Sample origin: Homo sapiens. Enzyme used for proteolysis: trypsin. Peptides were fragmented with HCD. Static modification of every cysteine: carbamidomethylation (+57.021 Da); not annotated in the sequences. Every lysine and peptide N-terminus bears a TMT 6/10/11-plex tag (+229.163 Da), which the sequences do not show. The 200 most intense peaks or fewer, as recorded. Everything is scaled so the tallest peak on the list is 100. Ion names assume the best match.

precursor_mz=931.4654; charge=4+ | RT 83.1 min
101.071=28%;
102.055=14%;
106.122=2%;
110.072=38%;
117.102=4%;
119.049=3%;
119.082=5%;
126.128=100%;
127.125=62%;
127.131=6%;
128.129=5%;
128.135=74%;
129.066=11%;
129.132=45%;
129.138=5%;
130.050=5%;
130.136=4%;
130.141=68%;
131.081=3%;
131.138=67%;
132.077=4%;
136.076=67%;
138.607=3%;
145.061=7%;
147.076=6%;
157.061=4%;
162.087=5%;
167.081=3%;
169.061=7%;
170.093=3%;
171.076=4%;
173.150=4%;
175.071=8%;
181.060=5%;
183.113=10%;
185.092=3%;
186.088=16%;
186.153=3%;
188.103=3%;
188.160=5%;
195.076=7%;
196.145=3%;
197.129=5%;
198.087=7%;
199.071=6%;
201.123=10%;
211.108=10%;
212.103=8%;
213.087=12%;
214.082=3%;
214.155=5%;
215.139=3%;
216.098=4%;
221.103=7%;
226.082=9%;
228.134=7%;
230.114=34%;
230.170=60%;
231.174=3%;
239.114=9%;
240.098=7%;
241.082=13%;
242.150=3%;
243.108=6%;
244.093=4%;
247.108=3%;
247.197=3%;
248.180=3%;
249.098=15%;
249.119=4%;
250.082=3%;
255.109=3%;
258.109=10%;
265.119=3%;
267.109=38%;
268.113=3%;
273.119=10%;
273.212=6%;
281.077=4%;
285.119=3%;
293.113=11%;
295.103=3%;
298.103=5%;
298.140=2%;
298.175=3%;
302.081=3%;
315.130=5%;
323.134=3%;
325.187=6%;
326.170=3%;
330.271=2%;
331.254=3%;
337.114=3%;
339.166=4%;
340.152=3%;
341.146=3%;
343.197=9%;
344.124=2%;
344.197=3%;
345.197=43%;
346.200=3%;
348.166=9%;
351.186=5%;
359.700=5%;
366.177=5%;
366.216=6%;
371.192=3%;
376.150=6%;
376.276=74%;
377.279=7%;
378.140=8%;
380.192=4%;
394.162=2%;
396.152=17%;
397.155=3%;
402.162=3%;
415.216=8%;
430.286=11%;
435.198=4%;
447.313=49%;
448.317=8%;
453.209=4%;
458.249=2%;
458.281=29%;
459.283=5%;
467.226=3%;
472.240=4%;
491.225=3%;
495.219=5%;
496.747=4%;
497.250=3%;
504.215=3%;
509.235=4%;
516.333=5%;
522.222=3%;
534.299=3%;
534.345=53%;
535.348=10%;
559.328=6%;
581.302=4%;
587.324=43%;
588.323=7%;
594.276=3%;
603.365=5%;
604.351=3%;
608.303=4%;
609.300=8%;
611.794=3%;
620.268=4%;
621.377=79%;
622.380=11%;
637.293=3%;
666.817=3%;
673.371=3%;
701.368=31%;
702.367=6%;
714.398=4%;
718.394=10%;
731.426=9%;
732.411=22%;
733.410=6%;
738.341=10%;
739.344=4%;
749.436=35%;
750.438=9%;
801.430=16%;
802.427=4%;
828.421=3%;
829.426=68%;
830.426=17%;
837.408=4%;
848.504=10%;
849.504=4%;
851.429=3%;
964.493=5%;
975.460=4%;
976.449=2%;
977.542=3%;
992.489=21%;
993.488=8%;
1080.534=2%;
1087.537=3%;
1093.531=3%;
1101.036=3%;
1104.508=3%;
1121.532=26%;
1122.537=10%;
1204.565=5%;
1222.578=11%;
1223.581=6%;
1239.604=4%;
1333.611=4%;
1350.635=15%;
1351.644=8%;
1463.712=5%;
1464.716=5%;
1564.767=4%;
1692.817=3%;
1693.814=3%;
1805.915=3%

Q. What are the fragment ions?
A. 376.28 y1, 447.31 y2, 534.35 y3, 621.38 y4, 749.44 y5, 848.50 y6, 977.54 y7, 345.20 b1, 458.28 b2, 587.32 b3, 701.37 b4, 829.43 b5, 992.49 b6, 1121.53 b7, 1222.58 b8, 1350.64 b9, 1463.71 b10, 1564.77 b11, 1692.82 b12, 1805.92 b13, 1101.04 b16++, 516.33 y3-H2O, 603.37 y4-H2O, 604.35 y4-NH3, 731.43 y5-H2O, 732.41 y5-NH3, 366.22 y5-H2O++, 975.46 b6-NH3, 1104.51 b7-NH3, 1204.57 b8-H2O, 1333.61 b9-NH3, 430.29 a2, 559.33 a3, 673.37 a4, 801.43 a5, 964.49 a6, 1093.53 a7, 145.06 internal-SG, 147.08 internal-SS-CO, 157.06 internal-SS-H2O, 175.07 internal-SS, 186.09 internal-GQ, 188.10 internal-QS-CO, 197.13 internal-IT-H2O, 198.09 internal-QS-H2O, 212.10 internal-TQ-H2O, 214.16 internal-QI-CO, 215.14 internal-IT, 216.10 internal-QS, 226.08 internal-EN-H2O, 228.13 internal-VQ, 230.11 internal-TQ, 239.11 internal-EH-CO, 240.10 internal-QE-H2O, 242.15 internal-QI, 243.11 internal-NQ, 244.09 internal-EN, 249.10 internal-EH-H2O, 255.11 internal-SGQ-H2O, 258.11 internal-QE, 265.12 internal-YE-CO, 267.11 internal-EH, 273.12 internal-SGQ, 293.11 internal-YE, 315.13 internal-GQE, 325.19 internal-TQI-H2O, 343.20 internal-TQI, 348.17 internal-HEV-H2O, 366.18 internal-HEV, 371.19 internal-QIE, 376.15 internal-YET-H2O, 378.14 internal-EHE-H2O, 380.19 internal-IEH, 394.16 internal-YET, 396.15 internal-EHE, 402.16 internal-SGQE, 453.21 internal-HEVS, 472.24 internal-ETQI, 495.22 internal-EHEV, 509.24 internal-IEHE, 522.22 internal-QYET, 101.07 imm. Q, 102.06 imm. E, 110.07 imm. H, 136.08 imm. Y, 230.17 whole tag, 126.13 reporter ion, 127.13 reporter ion, 127.13 reporter ion, 128.13 reporter ion, 128.14 reporter ion, 129.13 reporter ion, 129.14 reporter ion, 130.14 reporter ion, 130.14 reporter ion, 131.14 reporter ion, 231.17 whole tag 13C, 268.11 internal-EH 13C, 344.20 internal-TQI 13C, 346.20 b1 13C, 377.28 y1 13C, 397.16 internal-EHE 13C, 448.32 y2 13C, 459.28 b2 13C, 535.35 y3 13C, 588.32 b3 13C, 622.38 y4 13C, 702.37 b4 13C, 733.41 y5-NH3 13C, 750.44 y5 13C, 802.43 a5 13C, 830.43 b5 13C, 849.50 y6 13C, 993.49 b6 13C, 1122.54 b7 13C, 1223.58 b8 13C, 1351.64 b9 13C, 1464.72 b10 13C, 1693.81 b12 13C

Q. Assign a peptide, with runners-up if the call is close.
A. DIENQYETQITQIEHEVSSSGQEVQSSAK
Match confidence: 99%

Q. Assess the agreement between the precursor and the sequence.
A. Error in ppm: 0.0 (calculated m/z 931.4654).

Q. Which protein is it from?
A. Keratin, type I cytoskeletal 9 (KRT9, P35527), residues 340 to 368.